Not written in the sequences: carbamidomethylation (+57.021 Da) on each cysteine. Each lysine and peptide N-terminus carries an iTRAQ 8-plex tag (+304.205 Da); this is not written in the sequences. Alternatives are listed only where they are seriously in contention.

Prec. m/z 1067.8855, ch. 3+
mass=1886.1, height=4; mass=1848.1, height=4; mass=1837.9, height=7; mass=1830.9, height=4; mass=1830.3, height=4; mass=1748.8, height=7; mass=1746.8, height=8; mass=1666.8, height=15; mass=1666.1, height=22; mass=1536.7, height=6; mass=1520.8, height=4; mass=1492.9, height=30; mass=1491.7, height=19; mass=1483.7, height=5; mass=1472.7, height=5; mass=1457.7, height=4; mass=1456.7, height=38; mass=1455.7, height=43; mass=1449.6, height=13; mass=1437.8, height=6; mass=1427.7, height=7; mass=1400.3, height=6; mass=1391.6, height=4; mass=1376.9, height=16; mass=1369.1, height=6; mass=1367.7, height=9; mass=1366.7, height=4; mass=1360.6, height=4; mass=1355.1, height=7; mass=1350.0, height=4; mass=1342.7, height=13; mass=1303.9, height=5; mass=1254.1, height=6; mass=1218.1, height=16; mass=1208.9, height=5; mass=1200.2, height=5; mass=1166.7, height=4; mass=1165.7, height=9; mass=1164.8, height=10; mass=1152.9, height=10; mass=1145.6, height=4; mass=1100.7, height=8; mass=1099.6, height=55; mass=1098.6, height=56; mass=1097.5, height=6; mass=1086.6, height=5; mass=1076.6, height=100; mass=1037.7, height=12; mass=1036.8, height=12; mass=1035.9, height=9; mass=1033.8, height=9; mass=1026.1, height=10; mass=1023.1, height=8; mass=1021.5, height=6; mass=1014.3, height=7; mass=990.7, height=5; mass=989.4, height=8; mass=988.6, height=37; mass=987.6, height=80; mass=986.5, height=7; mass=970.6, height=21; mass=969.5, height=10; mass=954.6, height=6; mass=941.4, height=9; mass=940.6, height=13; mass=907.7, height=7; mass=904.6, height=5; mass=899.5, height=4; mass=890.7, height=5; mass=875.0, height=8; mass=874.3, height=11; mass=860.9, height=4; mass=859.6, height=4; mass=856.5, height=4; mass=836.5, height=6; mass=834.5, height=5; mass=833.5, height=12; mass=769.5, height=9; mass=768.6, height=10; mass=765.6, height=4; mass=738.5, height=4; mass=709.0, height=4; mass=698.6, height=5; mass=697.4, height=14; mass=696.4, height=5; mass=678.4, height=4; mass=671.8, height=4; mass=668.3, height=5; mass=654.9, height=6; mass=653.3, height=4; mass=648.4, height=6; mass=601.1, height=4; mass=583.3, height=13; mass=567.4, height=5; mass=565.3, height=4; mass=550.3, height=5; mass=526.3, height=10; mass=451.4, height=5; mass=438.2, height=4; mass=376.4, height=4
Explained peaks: 451.4 y1, 550.3 y2, 697.4 y3, 768.6 y4, 954.6 y6, 526.3 y7++, 1164.8 y8, 583.3 y8++, 1366.7 y10, 1746.8 y14, 874.3 y14++, 567.4 b2, 856.5 b4, 970.6 b5, 1098.6 b6, 1342.7 b8, 1455.7 b9, 1666.1 b11, 833.5 b11++, 1152.9 b18++, 1218.1 b19++, 1437.8 b9-H2O, 376.4 a1, 698.6 y3 M+1, 1165.7 y8 M+1, 1456.7 b9 M+1
Best candidate: VYCENQPM(ox)LPIGLSDIPGEAM(ox)VK
How sure: very high
Molecular formula: C126[13C]14H229N33[15N]2O43S3
Error: -1.1 ppm
Backbone bonds with an ion: 16 of 22
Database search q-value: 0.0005
Order taken from the database: V1-Y2, C3-E4, P7-M8, P10-I11, G12-L13, S14-D15

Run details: Organism(s): Rattus rattus. The sample: material: INS-1E insulinoma cells; strain: INS-1E. Protein digestion was performed with trypsin. Run on LTQ Orbitrap Velos, fragmented with CID. Fragment masses are of low resolution, good to about 0.5 m/z.